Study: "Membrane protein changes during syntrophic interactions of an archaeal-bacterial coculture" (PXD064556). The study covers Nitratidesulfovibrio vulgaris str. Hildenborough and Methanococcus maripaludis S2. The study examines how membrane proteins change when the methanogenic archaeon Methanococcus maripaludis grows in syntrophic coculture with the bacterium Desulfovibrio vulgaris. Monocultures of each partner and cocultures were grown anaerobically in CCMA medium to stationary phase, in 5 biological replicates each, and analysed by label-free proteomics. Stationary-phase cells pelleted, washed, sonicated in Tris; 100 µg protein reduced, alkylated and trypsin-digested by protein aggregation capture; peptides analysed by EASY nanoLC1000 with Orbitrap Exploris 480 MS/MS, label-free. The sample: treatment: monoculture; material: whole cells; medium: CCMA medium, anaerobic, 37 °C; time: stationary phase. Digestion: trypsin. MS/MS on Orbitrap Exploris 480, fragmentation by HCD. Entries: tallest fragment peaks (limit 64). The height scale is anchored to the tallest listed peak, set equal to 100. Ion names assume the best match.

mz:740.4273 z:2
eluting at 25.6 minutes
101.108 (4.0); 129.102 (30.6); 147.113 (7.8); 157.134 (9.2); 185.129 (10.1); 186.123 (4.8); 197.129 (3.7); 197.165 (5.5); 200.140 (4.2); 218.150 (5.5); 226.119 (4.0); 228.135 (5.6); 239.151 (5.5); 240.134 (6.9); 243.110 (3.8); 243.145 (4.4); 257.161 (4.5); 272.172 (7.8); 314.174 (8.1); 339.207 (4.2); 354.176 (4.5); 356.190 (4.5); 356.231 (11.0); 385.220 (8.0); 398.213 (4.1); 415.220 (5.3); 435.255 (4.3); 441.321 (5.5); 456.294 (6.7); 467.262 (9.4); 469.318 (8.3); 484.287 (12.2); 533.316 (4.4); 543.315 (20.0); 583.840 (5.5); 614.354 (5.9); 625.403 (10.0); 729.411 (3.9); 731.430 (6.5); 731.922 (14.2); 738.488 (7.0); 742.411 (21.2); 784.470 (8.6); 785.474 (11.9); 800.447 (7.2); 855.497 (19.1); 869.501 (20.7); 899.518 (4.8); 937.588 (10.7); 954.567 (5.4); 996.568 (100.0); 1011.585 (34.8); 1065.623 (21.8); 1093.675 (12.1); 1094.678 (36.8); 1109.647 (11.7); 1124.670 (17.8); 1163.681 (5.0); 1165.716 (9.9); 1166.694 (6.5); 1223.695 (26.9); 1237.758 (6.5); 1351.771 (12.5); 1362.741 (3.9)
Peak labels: 996.568 = y9+ | 1223.695 = y11+ | 731.922 = parent-NH3++ | 1351.771 = y12+ | 484.287 = b4+ | 1109.647 = y10+ | 467.262 = b4-NH3+ | 272.172 = y2+ | 800.447 = y7+ | 240.134 = b2-NH3+ | 456.294 = a4+ | 731.430 = parent-H2O++ | 239.151 = b2-H2O+ | 899.518 = y8+ | 354.176 = b3-NH3+ | 257.161 = b2+ | 101.108 = a1+ | 729.411 = y6+
Suggested sequence: KQNLPVANMIVPR
ID confidence: near certain
PTMs: none
Formula: C65H114N20O17S
Theoretical neutral mass: 1478.8392 Da
Precursor error: +0.6 ppm
Matched intensity: 35%
Backbone bonds with an ion: 8 of 12
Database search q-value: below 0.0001
Source protein: 2,3-bisphosphoglycerate-independent phosphoglycerate mutase (apgM, Q6LXB3)
Residues: 209-221
Organism: Methanococcus maripaludis